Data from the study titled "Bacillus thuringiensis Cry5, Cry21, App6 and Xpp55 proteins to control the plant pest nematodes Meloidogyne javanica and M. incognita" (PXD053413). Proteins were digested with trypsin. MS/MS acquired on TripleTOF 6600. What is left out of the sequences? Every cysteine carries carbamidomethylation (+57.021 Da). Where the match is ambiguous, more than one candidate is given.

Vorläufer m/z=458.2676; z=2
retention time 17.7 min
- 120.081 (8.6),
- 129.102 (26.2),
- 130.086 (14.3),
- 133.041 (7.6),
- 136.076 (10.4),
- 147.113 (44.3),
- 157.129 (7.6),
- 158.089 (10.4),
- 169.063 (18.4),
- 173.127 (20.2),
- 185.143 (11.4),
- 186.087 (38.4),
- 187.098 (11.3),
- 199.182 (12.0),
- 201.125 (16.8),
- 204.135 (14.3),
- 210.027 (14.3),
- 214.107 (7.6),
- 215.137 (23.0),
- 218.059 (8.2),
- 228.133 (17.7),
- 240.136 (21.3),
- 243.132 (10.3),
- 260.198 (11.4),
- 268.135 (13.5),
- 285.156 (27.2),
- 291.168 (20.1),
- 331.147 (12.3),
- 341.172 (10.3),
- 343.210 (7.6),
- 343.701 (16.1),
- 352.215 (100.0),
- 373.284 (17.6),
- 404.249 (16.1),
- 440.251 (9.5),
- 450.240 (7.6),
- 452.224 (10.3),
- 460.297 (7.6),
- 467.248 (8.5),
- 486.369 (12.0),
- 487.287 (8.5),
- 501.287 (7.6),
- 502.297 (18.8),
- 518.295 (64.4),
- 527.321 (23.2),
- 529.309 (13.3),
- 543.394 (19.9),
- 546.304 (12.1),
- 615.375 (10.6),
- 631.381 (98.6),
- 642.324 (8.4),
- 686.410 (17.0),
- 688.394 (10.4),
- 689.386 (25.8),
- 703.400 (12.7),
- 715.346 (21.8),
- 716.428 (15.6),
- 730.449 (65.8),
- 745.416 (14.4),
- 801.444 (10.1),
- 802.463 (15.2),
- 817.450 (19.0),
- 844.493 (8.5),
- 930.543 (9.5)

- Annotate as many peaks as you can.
  129.102 y(1)-H2O
130.086 y(1)-NH3
147.113 y(1)
169.063 b(2)-NH3
186.087 b(2)
204.135 y(2)
285.156 b(3)
291.168 y(3)
404.249 y(4)
518.295 y(5)
631.381 y(6)
730.449 y(7)
844.493 y(8)

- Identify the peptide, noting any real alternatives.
  ANVLNISGK, probability 0.99

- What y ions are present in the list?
  y1, y2, y3, y4, y5, y6, y7 and y8.

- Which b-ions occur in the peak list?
  b2 and b3.

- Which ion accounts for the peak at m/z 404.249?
  m/z 404.249 is identified as y(4), representing the last 4 residues (ISGK), charge 1+.

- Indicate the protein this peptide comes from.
  Poly(3-hydroxyalkanoate) polymerase subunit PhaC (phaC, A0A9Q7NB79), residues 296 to 304; the same sequence is also encoded elsewhere (other genes: 4).